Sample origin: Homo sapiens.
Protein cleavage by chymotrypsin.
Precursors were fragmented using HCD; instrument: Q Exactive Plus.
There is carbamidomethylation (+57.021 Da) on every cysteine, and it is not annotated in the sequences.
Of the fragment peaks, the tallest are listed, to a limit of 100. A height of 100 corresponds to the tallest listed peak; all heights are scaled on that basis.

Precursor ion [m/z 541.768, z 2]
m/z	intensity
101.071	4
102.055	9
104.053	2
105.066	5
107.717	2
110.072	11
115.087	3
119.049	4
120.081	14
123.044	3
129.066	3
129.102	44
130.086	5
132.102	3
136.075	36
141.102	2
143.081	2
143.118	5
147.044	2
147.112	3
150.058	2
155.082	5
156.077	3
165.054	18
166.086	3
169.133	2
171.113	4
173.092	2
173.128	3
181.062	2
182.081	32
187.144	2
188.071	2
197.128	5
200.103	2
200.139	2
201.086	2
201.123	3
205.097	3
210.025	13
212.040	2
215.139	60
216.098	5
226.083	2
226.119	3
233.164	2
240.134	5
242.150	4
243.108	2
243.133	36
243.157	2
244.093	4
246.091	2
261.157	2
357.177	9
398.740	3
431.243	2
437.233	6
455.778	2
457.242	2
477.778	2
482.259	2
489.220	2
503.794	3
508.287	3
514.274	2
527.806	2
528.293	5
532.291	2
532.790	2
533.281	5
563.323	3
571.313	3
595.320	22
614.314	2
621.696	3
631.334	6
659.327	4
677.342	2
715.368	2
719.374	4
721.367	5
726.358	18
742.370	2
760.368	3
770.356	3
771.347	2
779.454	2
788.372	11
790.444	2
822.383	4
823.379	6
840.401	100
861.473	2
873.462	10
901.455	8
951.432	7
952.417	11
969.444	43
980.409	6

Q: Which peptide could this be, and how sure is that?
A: IENMSRGIY [99%]

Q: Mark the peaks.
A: imm. E = 102.055, imm. M = 104.053, imm. Y = 136.075, GI-CO internal = 143.118, GI internal = 171.113, y1 = 182.081, a2 = 215.139, EN-CO internal = 216.098, EN-H2O internal = 226.083, b2 = 243.133, EN internal = 244.093, NM internal = 246.091, b3 = 357.177, NMSR internal = 489.220, y4 = 508.287, y5 = 595.320, y6 = 726.358, b7-H2O = 770.356, b7-NH3 = 771.347, b7 = 788.372, y7-NH3 = 823.379, y7 = 840.401, a8 = 873.462, b8 = 901.455, y8-H2O = 951.432, y8-NH3 = 952.417, y8 = 969.444

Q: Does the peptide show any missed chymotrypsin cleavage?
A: There are none.

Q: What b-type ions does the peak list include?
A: b2, b3, b7 and b8.

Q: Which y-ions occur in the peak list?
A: y1, y4, y5, y6, y7 and y8.